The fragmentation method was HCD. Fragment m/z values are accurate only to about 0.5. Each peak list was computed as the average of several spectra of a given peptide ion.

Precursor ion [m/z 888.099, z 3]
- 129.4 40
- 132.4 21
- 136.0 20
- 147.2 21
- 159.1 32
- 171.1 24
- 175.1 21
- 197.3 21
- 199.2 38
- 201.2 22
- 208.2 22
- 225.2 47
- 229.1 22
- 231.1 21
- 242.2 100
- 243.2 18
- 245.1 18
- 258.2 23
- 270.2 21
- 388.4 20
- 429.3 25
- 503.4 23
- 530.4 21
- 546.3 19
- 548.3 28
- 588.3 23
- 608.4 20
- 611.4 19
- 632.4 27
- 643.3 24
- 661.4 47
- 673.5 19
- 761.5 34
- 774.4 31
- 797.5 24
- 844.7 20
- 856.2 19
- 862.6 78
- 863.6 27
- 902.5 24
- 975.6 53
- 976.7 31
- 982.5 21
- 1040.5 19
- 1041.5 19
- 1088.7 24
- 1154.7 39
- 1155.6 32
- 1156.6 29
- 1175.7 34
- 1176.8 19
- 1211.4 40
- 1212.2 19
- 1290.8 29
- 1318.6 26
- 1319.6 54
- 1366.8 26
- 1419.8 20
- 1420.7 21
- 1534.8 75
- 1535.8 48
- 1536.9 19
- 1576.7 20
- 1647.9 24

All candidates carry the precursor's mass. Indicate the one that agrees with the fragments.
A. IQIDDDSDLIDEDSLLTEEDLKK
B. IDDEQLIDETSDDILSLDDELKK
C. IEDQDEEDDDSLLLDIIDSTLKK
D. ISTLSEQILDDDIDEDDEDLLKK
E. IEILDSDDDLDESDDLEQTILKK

(A)

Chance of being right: 0.99
Peak identities: 147.2 -> y1 | 388.4 -> y3 | 503.4 -> y4 | 632.4 -> y5 | 761.5 -> y6 | 862.6 -> y7 | 975.6 -> y8 | 1088.7 -> y9 | 1175.7 -> y10 | 1290.8 -> y11 | 1419.8 -> y12 | 1534.8 -> y13 | 1647.9 -> y14 | 982.5 -> y17 2+ | 1154.7 -> y20 2+ | 1211.4 -> y21 2+ | 242.2 -> b2 | 902.5 -> b8 | 258.2 -> y2-NH3 | 225.2 -> b2-NH3 | 844.7 -> b15 2+ or y22-H2O 3+ | 863.6 -> y7 isotope | 976.7 -> y8 isotope | 1176.8 -> y10 isotope | 1420.7 -> y12 isotope | 1535.8 -> y13 isotope